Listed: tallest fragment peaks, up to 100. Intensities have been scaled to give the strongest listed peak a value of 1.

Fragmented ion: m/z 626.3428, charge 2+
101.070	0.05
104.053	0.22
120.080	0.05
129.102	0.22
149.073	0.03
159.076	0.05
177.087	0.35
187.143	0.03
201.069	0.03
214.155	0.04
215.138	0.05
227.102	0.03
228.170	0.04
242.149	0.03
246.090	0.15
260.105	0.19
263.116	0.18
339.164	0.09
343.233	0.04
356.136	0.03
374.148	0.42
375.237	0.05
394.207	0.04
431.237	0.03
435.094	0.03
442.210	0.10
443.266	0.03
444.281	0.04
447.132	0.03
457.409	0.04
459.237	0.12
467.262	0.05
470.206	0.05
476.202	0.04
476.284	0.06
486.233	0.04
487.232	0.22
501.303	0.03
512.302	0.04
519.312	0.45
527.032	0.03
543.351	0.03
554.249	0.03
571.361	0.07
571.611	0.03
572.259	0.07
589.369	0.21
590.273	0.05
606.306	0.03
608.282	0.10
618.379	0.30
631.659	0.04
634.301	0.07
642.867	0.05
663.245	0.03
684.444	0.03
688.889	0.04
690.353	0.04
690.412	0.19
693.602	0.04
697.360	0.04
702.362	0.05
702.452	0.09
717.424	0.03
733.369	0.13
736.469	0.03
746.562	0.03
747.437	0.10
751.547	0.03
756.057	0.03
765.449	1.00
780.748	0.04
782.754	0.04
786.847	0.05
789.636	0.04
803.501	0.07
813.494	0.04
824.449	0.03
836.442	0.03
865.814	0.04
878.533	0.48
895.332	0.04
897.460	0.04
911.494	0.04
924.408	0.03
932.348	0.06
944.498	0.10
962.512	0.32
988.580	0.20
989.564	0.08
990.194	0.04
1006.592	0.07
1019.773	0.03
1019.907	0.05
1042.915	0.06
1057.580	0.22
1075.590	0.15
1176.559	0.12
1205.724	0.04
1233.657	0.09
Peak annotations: 765.449 -> y7, 878.533 -> y8, 519.312 -> y5, 374.148 -> b4, 177.087 -> y2, 962.512 -> b9, 618.379 -> y6, 1057.580 -> b10-H2O, 104.053 -> imm. M, 487.232 -> b5, 988.580 -> y9-H2O, 260.105 -> internal MQ, 1075.590 -> b10, 246.090 -> b3, 733.369 -> b7, 459.237 -> a5, 747.437 -> y7-H2O, 944.498 -> b9-H2O, 989.564 -> y9-NH3, 1006.592 -> y9, 634.301 -> b6, 476.284 -> internal FVKT, 470.206 -> b5-NH3, 120.080 -> imm. F, 375.237 -> internal FVK, 215.138 -> internal TL, 101.070 -> imm. Q, 159.076 -> y2-H2O, 343.233 -> internal KTL, 228.170 -> internal VK, 444.281 -> internal KTLT, 214.155 -> internal QI-CO, 431.237 -> b8++, 606.306 -> a6, 242.149 -> internal QI, 187.143 -> internal TL-CO, 356.136 -> b4-H2O, 501.303 -> y5-H2O
Plausible peptides:
#1 GGMQIFVKTLTG, probability 0.99
PTMs: none
Precursor mass error: +1.4 ppm
Intensity explained: 64%
Bond coverage: 8 of 11
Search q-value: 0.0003
Neutral mass: 1250.671 Da

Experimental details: Origin (species): Bos taurus. The analysis was done without digesting the sample with a protease.